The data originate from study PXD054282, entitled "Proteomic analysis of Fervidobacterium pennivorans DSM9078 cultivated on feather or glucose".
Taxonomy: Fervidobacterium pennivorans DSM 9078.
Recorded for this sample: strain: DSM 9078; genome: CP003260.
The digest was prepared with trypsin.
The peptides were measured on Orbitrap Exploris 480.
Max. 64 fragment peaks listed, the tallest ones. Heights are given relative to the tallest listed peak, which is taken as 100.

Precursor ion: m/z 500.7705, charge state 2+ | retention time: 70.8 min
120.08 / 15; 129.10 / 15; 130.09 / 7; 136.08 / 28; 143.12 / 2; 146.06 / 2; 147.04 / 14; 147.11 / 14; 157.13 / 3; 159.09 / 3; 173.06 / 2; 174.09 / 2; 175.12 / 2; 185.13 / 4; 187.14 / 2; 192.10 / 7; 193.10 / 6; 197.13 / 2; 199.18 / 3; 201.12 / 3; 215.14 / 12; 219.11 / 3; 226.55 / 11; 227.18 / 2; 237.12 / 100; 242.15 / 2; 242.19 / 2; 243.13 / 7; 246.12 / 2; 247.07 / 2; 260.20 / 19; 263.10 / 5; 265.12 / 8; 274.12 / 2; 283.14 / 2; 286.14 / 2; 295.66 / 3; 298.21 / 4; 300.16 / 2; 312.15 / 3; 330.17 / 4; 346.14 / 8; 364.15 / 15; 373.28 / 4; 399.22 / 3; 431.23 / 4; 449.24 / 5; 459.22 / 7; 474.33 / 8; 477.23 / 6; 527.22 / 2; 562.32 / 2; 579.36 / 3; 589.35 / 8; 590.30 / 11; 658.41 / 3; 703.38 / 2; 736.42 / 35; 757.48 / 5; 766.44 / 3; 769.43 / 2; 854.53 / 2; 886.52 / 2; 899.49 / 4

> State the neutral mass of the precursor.
Applying (m/z − 1.00728) × 2 yields 999.526 Da.

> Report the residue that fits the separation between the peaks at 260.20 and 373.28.
The gap equals 113.08 and corresponds to leucine or isoleucine (L/I), which has a residue mass of 113.08.

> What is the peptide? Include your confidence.
TYFDTILK (near certain, 99%)

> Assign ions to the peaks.
F immonium 120.08, y1-H2O 129.10, y1-NH3 130.09, Y immonium 136.08, y1 147.11, internal-TI-CO 187.14, internal-TI-H2O 197.13, internal-IL-CO 199.18, internal-TI 215.14, internal-IL 227.18, a2 237.12, y2-H2O 242.19, y2 260.20, internal-FD 263.10, b2 265.12, internal-DTI-H2O 312.15, internal-DTI 330.17, internal-FDT-H2O 346.14, internal-FDT 364.15, y3 373.28, y4 474.33, internal-FDTI 477.23, b4 527.22, y5 589.35, y6 736.42, y7 899.49
Likely also present: LEVGELVLK (2+), giving b2 243.13, b4 399.22, y6 658.41, y7 757.48, y8 886.52